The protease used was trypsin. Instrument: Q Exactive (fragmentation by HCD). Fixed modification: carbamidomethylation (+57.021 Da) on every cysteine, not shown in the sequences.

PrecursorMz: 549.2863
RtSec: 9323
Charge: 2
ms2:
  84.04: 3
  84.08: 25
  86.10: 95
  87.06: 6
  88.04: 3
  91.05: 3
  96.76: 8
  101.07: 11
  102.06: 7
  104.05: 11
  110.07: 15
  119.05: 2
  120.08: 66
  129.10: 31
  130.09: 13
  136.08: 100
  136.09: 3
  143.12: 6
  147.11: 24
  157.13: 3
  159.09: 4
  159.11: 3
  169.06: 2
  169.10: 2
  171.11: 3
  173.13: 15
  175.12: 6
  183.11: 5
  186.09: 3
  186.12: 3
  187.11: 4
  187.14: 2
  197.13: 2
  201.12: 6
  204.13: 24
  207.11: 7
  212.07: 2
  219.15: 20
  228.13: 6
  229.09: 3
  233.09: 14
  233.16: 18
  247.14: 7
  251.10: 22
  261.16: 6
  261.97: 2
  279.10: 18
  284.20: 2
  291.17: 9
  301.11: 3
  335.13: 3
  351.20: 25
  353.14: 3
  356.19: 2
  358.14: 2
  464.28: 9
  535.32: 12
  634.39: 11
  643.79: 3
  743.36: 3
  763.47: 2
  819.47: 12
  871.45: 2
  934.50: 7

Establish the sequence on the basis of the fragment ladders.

The neutral mass of the precursor (m/z 549.2863, 2+) is 1096.558 Da.

y fragments, read from the C-terminus, starting with one water and one proton (19.018):
y1 147.11: +128.09 = K
y2 204.13: +57.02 = G
y3 351.20: +147.07 = F
y4 464.28: +113.08 = L/I
y5 535.32: +71.04 = A
y6 634.39: +99.07 = V
y8 819.47: +185.08 = perhaps A + N, or G + Q (order unknown)
y9 934.50: +115.03 = D
Difference between MH+ and the last y ion: 163.07 = Y

Together the steps give YD[185.08]VALFGK, with each open stretch written as its mass. I and L are not distinguished.

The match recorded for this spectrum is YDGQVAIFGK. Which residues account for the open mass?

GQ accounts for the 185.08 gap (calc. 185.080).
Its calculated mass is 1096.555 Da, and the precursor gives 1096.558.

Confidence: 0.99
Assigned peaks: 147.11 y1; 204.13 y2; 351.20 y3; 464.28 y4; 535.32 y5; 634.39 y6; 819.47 y8; 934.50 y9; 279.10 b2; 129.10 y1-H2O; 130.09 y1-NH3; 186.12 y2-H2O; 187.11 y2-NH3; 251.10 a2; 143.12 int. VA-CO; 171.11 int. VA; 186.09 int. GQ; 228.13 int. QV; 233.16 int. IF-CO; 261.16 int. IF; 284.20 int. VAI; 301.11 int. DGQ; 356.19 int. GQVA; 84.04 Q-NH3 immonium; 84.08 K-NH3 immonium; 86.10 L/I immonium; 88.04 D immonium; 101.07 Q immonium; 120.08 F immonium; 136.08 Y immonium